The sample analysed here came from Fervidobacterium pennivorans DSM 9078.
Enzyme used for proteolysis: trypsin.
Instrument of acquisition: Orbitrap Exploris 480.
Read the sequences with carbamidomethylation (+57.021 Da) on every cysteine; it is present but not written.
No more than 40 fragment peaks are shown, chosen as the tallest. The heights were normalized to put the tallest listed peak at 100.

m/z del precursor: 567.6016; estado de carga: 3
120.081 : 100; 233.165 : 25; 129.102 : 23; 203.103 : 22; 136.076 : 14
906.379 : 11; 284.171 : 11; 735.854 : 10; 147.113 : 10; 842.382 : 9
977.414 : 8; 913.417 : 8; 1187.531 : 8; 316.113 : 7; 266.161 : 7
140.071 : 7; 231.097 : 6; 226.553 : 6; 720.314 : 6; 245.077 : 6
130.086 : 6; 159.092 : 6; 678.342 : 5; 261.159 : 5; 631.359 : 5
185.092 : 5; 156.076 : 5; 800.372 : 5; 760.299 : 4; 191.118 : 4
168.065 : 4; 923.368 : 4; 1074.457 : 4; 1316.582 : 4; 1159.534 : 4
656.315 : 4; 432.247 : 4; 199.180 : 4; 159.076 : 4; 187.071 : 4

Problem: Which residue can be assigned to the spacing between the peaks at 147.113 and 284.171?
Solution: Peak-to-peak difference 137.058; matches histidine (H), residue mass 137.059.

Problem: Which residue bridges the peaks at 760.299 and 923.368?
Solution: The residue matching the gap of 163.069 is tyrosine (Y), residue mass 163.063.

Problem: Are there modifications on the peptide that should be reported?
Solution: No, none.

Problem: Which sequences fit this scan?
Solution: TEDEREYFSFLHK
Reliability: confident

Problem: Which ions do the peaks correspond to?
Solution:
y1 +K: 147.11
y2 +H: 284.17
y5 +SFL: 631.36
y10²⁺: 678.34
y11²⁺ +D: 735.85
y12²⁺ +E: 800.37
b2 +TE: 231.10
b6: 760.30
b7 +Y: 923.37
y1-H2O: 129.10
y1-NH3: 130.09
y2-H2O: 266.16
a2: 203.10
FL-CO internal: 233.17
ED internal: 245.08
FL internal: 261.16
F immonium: 120.08
Y immonium: 136.08

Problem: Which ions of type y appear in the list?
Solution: y1, y2, y5, y10, y11 and y12.

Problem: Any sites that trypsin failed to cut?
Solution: 1 missed, following R5.

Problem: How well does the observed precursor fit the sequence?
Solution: The mass error is -0.7 ppm, as the calculated m/z is 567.6020.

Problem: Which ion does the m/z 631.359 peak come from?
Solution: The signal at m/z 631.359 is annotated y5: the last 5 residues (SFLHK), charge 1+.